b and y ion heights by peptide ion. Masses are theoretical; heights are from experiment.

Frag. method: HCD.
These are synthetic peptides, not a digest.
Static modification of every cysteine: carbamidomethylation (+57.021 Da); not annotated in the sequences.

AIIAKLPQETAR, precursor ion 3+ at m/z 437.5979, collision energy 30
175.119 = 7 <y1>; 185.128 = 18 <b2>; 246.156 = 1 <y2>; 298.213 = 1 <b3>; 347.204 = 4 <y3>;
351.182 = 11 <y6++>; 407.725 = 4 <y7++>; 471.772 = 10 <y8++>; 476.246 = 5 <y4>; 507.291 = 15 <y9++>;
563.833 = 12 <y10++>; 604.305 = 4 <y5>; 701.358 = 100 <y6>; 814.442 = 23 <y7>; 942.537 = 5 <y8>;
1013.574 = 1 <y9>

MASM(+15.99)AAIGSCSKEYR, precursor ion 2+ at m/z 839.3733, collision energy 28
175.119 = 5 <y1>; 290.117 = 9 <b3>; 338.182 = 23 <y2>; 437.152 = 9 <b4>; 508.189 = 13 <b5>;
579.227 = 21 <b6>; 692.311 = 15 <b7>; 694.818 = 10 <y12++>; 738.334 = 64 <y13++>; 773.853 = 18 <y14++>;
929.415 = 15 <y7>; 986.436 = 100 <y8>; 1099.520 = 53 <y9>; 1170.557 = 36 <y10>; 1241.594 = 21 <y11>;
1340.564 = 10 <b13>

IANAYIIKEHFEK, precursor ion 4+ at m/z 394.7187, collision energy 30
147.113 = 49 <y1>; 185.128 = 29 <b2>; 276.155 = 19 <y2>; 280.645 = 3 <y4++>; 299.171 = 22 <b3>;
370.208 = 14 <b4>; 402.889 = 2 <y9+++>; 409.214 = 37 <y6++>; 423.224 = 44 <y3>; 434.240 = 2 <b11+++>;
465.756 = 60 <y7++>; 522.298 = 59 <y8++>; 533.272 = 3 <b5>; 560.283 = 43 <y4>; 603.830 = 43 <y9++>;
639.348 = 37 <y10++>; 689.325 = 66 <y5>; 696.370 = 17 <y11++>; 817.420 = 100 <y6>; 930.504 = 75 <y7>;
1043.588 = 19 <y8>; 1206.652 = 2 <y9>

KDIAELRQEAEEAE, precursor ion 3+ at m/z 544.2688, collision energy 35
148.060 = 100 <y1>; 219.098 = 34 <y2>; 244.129 = 13 <b2>; 348.140 = 1 <y3>; 357.213 = 9 <b3>;
413.743 = 1 <b7++>; 428.250 = 5 <b4>; 477.772 = 3 <b8++>; 542.293 = 20 <b9++>; 557.293 = 4 <b5>;
577.812 = 26 <b10++>; 642.333 = 46 <b11++>; 670.377 = 2 <b6>; 706.854 = 36 <b12++>; 742.373 = 7 <b13++>;
826.478 = 2 <b7>; 954.537 = 1 <b8>; 1083.579 = 3 <b9>; 1154.616 = 3 <b10>; 1283.659 = 2 <b11>;
1412.702 = 1 <b12>

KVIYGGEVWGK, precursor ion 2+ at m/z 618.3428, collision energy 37
147.113 = 14 <y1>; 204.134 = 46 <y2>; 228.171 = 17 <b2>; 341.255 = 14 <b3>; 390.214 = 100 <y3>;
489.282 = 27 <y4>; 504.318 = 3 <b4>; 561.340 = 1 <b5>; 618.325 = 9 <y5>; 675.346 = 8 <y6>;
732.367 = 38 <y7>; 747.404 = 8 <b7>; 846.472 = 6 <b8>; 895.431 = 40 <y8>; 1008.515 = 31 <y9>;
1032.551 = 1 <b9>; 1089.573 = 1 <b10>; 1107.583 = 7 <y10>

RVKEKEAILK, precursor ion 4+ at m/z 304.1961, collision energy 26
147.113 = 97 <y1>; 256.177 = 39 <b2>; 260.197 = 99 <y2>; 321.208 = 24 <b5++>; 384.272 = 19 <b3>;
385.730 = 19 <b6++>; 421.248 = 100 <b7++>; 444.318 = 20 <y4>; 477.790 = 35 <b8++>

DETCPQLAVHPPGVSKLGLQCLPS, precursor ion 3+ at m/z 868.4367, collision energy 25
203.103 = 35 <y2>; 245.077 = 22 <b2>; 316.187 = 1 <y3>; 346.124 = 15 <b3>; 506.155 = 8 <b4>;
726.898 = 14 <y14++>; 731.266 = 2 <b6>; 795.427 = 11 <y15++>; 844.351 = 4 <b7>; 844.961 = 3 <y16++>;
858.922 = 10 <b16++>; 880.480 = 15 <y17++>; 937.022 = 9 <y18++>; 1001.051 = 3 <y19++>; 1049.578 = 100 <y20++>;
1102.593 = 2 <y10>; 1129.593 = 13 <y21++>; 1144.562 = 3 <b21++>; 1151.515 = 2 <b10>; 1180.117 = 10 <y22++>;
1201.104 = 8 <b22++>; 1452.788 = 3 <y14>

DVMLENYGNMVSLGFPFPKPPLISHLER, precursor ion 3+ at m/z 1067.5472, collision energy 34
175.119 = 27 <y1>; 215.103 = 100 <b2>; 346.143 = 83 <b3>; 417.246 = 7 <y3>; 459.227 = 19 <b4>;
482.782 = 5 <y8++>; 531.309 = 34 <y9++>; 554.305 = 9 <y4>; 588.270 = 13 <b5>; 641.337 = 14 <y5>;
643.883 = 8 <y11++>; 765.943 = 8 <y13++>; 865.376 = 6 <b7>; 867.988 = 10 <y15++>; 964.557 = 13 <y8>;
968.046 = 11 <y17++>; 1017.580 = 10 <y18++>; 1061.610 = 76 <y9>; 1168.633 = 7 <y21++>; 1286.758 = 32 <y11>;
1530.879 = 40 <y13>; 1734.969 = 8 <y15>

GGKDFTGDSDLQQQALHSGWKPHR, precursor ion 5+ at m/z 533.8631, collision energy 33
115.050 = 7 <b2>; 175.119 = 43 <y1>; 205.119 = 11 <y3++>; 269.166 = 6 <y4++>; 303.648 = 7 <b6++>;
312.178 = 8 <y2>; 358.172 = 15 <b4>; 389.672 = 7 <b8++>; 396.884 = 7 <y10+++>; 409.231 = 100 <y3>;
433.188 = 5 <b9++>; 434.233 = 25 <y7++>; 482.257 = 17 <y12+++>; 502.762 = 51 <y8++>; 505.241 = 46 <b5>;
524.943 = 10 <y13+++>; 537.326 = 9 <y4>; 559.304 = 39 <y9++>; 562.638 = 16 <y14+++>; 594.823 = 43 <y10++>;
600.980 = 13 <y15+++>; 606.288 = 27 <b6>; 658.852 = 43 <y11++>; 663.310 = 21 <b7>; 668.333 = 15 <y17+++>;
687.340 = 16 <y18+++>; 722.881 = 42 <y12++>; 780.426 = 22 <y6>; 786.911 = 20 <y13++>; 867.458 = 21 <y7>;
980.396 = 26 <b10>; 1004.517 = 11 <y8>